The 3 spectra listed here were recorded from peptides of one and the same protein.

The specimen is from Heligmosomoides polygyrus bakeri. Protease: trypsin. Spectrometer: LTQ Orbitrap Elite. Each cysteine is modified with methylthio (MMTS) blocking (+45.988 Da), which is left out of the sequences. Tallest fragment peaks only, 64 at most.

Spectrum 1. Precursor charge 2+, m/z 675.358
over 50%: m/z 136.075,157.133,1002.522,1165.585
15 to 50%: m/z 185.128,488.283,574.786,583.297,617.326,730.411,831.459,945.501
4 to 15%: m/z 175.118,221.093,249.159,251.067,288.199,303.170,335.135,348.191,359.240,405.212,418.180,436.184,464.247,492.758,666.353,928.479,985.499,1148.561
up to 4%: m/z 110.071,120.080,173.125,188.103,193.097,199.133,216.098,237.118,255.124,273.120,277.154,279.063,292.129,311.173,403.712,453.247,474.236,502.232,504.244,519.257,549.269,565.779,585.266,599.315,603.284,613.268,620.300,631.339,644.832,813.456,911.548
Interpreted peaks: 175.118 -> y1 +R | 359.240 -> y3 +AI | 488.283 -> y4 +E | 617.326 -> y5 +E | 730.411 -> y6 +L | 831.459 -> y7 +T | 945.501 -> y8 +N | 1002.522 -> y9 +G | 1165.585 -> y10 +Y | 583.297 -> y10^2 | 185.128 -> b2 +AL | 348.191 -> b3 +Y | 405.212 -> b4 +G | 519.257 -> b5 +N | 620.300 -> b6 +T | 599.315 -> y5-H2O | 813.456 -> y7-H2O | 928.479 -> y8-NH3 | 464.247 -> y8-H2O^2 | 985.499 -> y9-NH3 | 492.758 -> y9-H2O^2 | 1148.561 -> y10-NH3 | 574.786 -> y10-NH3^2 | 502.232 -> b5-NH3 | 603.284 -> b6-NH3 | 157.133 -> a2 | 666.353 -> parent-H2O^2 | 188.103 -> internal-NT-CO | 193.097 -> internal-YG-CO | 216.098 -> internal-NT | 221.093 -> internal-YG | 249.159 -> internal-LY-CO | 273.120 -> internal-GNT | 277.154 -> internal-LY | 335.135 -> internal-YGN | 436.184 -> internal-YGNT | 136.075 -> immonium Y
Sequence: ALYGNTLEEAIR - 0.99

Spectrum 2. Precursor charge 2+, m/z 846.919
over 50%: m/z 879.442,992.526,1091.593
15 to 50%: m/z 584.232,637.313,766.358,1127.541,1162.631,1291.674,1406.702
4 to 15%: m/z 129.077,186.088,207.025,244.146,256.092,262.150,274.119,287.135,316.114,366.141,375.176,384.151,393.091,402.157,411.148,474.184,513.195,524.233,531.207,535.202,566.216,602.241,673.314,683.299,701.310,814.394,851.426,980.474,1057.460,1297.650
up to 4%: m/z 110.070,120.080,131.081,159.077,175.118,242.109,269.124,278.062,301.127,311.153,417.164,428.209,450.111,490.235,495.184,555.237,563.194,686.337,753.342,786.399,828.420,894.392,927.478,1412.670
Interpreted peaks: 175.118 -> y1 +R | 262.150 -> y2 +S | 411.148 -> y3 +C | 524.233 -> y4 +L | 637.313 -> y5 +I | 766.358 -> y6 +E | 879.442 -> y7 +I | 992.526 -> y8 +L | 1091.593 -> y9 +V | 1162.631 -> y10 +A | 1291.674 -> y11 +E | 1406.702 -> y12 +D | 186.088 -> b3 +GAG | 287.135 -> b4 +T | 402.157 -> b5 +D | 531.207 -> b6 +E | 602.241 -> b7 +A | 701.310 -> b8 +V | 814.394 -> b9 +L | 927.478 -> b10 +I | 269.124 -> b4-H2O | 384.151 -> b5-H2O | 513.195 -> b6-H2O | 584.232 -> b7-H2O | 683.299 -> b8-H2O | 673.314 -> a8 | 786.399 -> a9 | 131.081 -> internal-GT-CO | 159.077 -> internal-GT | 316.114 -> internal-DEA | 417.164 -> internal-TDEA
Sequence: GAGTDEAVLIEILCSR - 0.99

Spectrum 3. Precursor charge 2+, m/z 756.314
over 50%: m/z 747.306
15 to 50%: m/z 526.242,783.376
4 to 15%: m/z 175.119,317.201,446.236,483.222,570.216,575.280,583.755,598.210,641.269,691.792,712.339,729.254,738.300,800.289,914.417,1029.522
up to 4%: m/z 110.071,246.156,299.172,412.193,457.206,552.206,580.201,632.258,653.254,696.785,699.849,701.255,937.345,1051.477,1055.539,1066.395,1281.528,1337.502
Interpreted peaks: 175.119 -> y1 +R | 246.156 -> y2 +A | 446.236 -> y4 +EA | 575.280 -> y5 +E | 712.339 -> y6 +H | 783.376 -> y7 +A | 914.417 -> y8 +M | 1051.477 -> y9 +H | 526.242 -> y9^2 | 583.755 -> y10^2 +D | 1281.528 -> y11 +D | 641.269 -> y11^2 | 691.792 -> y12^2 +T | 598.210 -> b5 | 729.254 -> b6 +M | 800.289 -> b7 +A | 937.345 -> b8 +H | 1066.395 -> b9 +E | 1337.502 -> b12 +EAA | 632.258 -> y11-H2O^2 | 580.201 -> b5-H2O | 570.216 -> a5 | 701.255 -> a6 | 747.306 -> parent-H2O^2 | 110.071 -> immonium H
Sequence: ETDDHMAHEEAAR - 0.99

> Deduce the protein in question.
Annexin (HPBE_LOCUS16847, A0A3P8E4E5).

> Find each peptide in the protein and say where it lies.
GAGTDEAVLIEILCSR (50-65), ETDDHMAHEEAAR (114-126), ALYGNTLEEAIR (240-251).

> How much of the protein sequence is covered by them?
41 of 256 residues, which is 16%.